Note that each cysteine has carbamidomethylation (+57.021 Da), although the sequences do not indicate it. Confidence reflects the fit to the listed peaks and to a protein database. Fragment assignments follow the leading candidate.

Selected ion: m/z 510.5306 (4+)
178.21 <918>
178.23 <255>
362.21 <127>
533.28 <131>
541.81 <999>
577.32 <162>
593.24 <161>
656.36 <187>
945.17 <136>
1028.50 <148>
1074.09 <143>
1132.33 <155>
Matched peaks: 541.81 y9^2+, 577.32 y10^2+, 656.36 y12^2+, 533.28 y9-17^2+
Hits:
  K[GG]PLTSSSAAPQRPISTQR	0.60
Observed mass: 2038.093 Da

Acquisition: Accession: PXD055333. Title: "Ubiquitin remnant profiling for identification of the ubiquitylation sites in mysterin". Species of origin: Homo sapiens. Experimental condition: strain: HEK293T; material: cells; genotype: mysterin RING finger mutant (H4014N) overexpression; extract: K-ε-GG ubiquitin remnant peptide enrichment. The digest was prepared with trypsin. Precursors were fragmented using HCD; instrument: Orbitrap Fusion Lumos.